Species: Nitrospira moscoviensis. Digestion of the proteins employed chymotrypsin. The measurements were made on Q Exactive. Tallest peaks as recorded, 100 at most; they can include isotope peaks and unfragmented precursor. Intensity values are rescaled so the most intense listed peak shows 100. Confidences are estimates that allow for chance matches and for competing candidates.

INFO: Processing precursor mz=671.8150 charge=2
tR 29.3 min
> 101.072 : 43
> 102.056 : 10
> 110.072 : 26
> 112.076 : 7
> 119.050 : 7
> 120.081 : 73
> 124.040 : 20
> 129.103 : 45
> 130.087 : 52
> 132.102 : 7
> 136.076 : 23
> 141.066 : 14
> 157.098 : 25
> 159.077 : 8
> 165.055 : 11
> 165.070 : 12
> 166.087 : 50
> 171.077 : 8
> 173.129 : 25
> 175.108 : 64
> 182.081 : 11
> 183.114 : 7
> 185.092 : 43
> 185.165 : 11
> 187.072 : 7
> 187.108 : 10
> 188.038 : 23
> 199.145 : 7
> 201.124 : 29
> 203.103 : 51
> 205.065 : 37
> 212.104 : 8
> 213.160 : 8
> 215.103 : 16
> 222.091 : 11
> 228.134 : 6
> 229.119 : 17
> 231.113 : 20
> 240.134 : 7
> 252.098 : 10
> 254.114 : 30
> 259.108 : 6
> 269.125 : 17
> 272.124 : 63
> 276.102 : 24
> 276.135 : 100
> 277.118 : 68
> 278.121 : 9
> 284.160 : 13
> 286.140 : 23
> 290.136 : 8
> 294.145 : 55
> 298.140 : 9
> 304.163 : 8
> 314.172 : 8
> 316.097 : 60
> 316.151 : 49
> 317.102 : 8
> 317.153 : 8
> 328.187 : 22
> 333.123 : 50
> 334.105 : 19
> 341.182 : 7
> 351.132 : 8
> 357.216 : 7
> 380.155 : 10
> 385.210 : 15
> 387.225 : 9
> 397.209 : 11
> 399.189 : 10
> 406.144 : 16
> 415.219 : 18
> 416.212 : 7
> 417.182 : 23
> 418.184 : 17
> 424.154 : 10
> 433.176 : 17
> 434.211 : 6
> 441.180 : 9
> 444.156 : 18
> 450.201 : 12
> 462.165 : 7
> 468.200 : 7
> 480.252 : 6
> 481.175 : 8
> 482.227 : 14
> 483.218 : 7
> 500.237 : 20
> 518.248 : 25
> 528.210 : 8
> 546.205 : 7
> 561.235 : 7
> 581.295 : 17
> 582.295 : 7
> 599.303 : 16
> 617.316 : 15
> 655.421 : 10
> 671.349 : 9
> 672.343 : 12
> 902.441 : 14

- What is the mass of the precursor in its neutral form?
  It is 1341.615 Da, since (m/z − 1.00728) × 2 gives that value.

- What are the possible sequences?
  1. TTSLDVVEGM(+15.99)QF, confident, 99%

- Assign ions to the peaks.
  166.09 [y1], 294.15 [y2], 441.18 [y3], 203.10 [b2], 290.14 [b3], 518.25 [b5], 617.32 [b6], 902.44 [b9], 276.14 [y2-H2O], 277.12 [y2-NH3], 424.15 [y3-NH3], 481.18 [y4-NH3], 185.09 [b2-H2O], 272.12 [b3-H2O], 385.21 [b4-H2O], 500.24 [b5-H2O], 599.30 [b6-H2O], 175.11 [a2], 286.14 [internal VEG], 298.14 [internal SLD-H2O], 314.17 [internal DVV], 316.10 [internal EGM(+15.99)-H2O], 316.15 [internal SLD], 328.19 [internal LDV], 333.12 [internal GM(+15.99)Q], 334.11 [internal EGM(+15.99)], 415.22 [internal SLDV], 433.18 [internal VEGM(+15.99)], 462.17 [internal EGM(+15.99)Q], 101.07 [immonium Q], 102.06 [immonium E], 120.08 [immonium F], 278.12 [y2-NH3 isotope], 317.10 [internal EGM(+15.99)-H2O isotope], 317.15 [internal SLD isotope]

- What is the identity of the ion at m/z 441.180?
  You are looking at y3 at m/z 441.180, which corresponds to the last 3 residues (MQF), charge 1+.